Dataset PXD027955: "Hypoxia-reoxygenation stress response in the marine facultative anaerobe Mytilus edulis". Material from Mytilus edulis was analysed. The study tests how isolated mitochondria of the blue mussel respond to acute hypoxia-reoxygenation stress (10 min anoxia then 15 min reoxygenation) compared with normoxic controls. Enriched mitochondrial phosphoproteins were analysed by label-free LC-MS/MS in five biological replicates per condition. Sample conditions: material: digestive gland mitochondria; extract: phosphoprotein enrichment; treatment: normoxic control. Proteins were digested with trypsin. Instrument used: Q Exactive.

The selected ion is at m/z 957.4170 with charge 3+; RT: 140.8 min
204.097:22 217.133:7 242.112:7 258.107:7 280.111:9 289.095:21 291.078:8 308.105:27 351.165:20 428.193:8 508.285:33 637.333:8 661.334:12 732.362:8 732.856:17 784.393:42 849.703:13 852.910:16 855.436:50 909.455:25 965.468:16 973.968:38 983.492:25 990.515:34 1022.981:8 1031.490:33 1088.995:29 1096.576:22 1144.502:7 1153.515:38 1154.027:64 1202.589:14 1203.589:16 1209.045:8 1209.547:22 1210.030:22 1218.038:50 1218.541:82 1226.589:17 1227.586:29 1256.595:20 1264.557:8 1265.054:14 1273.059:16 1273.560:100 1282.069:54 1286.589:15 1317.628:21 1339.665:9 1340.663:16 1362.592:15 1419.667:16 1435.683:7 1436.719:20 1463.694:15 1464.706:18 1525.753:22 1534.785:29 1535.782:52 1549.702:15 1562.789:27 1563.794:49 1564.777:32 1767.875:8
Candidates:
- FC(cam)QEEDDELREYC(cam)LQAFESFVR - 0.99
Modifications: carbamidomethylation on C2 and carbamidomethylation on C13
Calculated mass: 2869.2323 Da
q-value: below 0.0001
Residues the ladder does not order: F1-C2, R10-E11, S19-R22
Peaks accounted for: 258.107 internal QE, 280.111 a2, 289.095 internal C(cam)Q, 308.105 b2, 508.285 y4, 637.333 y5, 784.393 y6, 852.910 y13++, 855.436 y7, 909.455 y14++, 965.468 y8-H2O, 973.968 y15++, 983.492 y8, 1022.981 y16-NH3++, 1031.490 y16++, 1088.995 y17++, 1096.576 y9, 1144.502 y18-H2O++, 1153.515 y18++, 1209.045 y19-H2O++, 1209.547 y19-H2O++ isotope, 1218.038 y19++, 1218.541 y19++ isotope, 1256.595 y10, 1273.059 y20-H2O++, 1273.560 y20-NH3++, 1282.069 y20++, 1419.667 y11